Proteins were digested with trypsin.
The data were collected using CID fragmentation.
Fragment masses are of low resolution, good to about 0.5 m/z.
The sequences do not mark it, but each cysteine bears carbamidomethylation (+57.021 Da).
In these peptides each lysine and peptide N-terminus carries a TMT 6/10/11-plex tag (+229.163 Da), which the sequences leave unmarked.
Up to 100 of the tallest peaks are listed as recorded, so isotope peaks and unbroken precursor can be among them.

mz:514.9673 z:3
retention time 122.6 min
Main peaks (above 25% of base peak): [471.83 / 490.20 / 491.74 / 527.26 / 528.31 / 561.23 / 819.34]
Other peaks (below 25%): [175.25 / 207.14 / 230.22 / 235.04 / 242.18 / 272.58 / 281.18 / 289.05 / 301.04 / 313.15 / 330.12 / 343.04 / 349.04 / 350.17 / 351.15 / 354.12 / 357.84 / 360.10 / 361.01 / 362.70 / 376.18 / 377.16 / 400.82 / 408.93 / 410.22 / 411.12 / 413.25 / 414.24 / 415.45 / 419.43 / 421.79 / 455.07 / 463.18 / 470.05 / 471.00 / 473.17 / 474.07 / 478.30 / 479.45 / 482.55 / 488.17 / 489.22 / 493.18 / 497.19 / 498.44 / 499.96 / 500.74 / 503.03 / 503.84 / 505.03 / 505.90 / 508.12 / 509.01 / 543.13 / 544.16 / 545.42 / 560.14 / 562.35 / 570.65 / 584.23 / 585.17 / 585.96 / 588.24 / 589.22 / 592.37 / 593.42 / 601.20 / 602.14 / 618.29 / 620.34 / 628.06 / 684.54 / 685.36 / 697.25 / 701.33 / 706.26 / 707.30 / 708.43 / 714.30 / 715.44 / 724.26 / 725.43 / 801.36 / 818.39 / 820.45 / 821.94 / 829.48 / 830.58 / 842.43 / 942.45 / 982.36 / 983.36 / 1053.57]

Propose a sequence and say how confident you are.
LAEYLYANK
Chance of being right: 99%

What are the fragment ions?
- 281.18: y3 2+
- 343.04: b1
- 354.12: b4 2+ or y4-NH3 2+
- 362.70: y4 2+
- 376.18: y1
- 377.16: y1 isotope
- 410.22: b5 2+
- 473.17: y2-NH3
- 474.07: y2-NH3 isotope
- 490.20: y2
- 491.74: b6 2+
- 509.01: precursor-H2O 3+
- 527.26: b7 2+
- 544.16: y3-NH3
- 561.23: y3
- 562.35: y3 isotope
- 584.23: b8 2+
- 601.20: y8 2+
- 706.26: b4
- 724.26: y4
- 725.43: y4 isotope
- 819.34: b5
- 820.45: b5 isotope
- 982.36: b6
- 983.36: b6 isotope

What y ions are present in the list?
y1, y2, y3, y4 and y8.

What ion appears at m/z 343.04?
That peak, m/z 343.04, is b1: the first residue (L), charge 1+.

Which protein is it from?
NAD-dependent malic enzyme, mitochondrial (Me2, Q99KE1, Mus musculus), residues 530 to 538.

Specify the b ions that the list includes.
b1, b4, b5, b6, b7 and b8.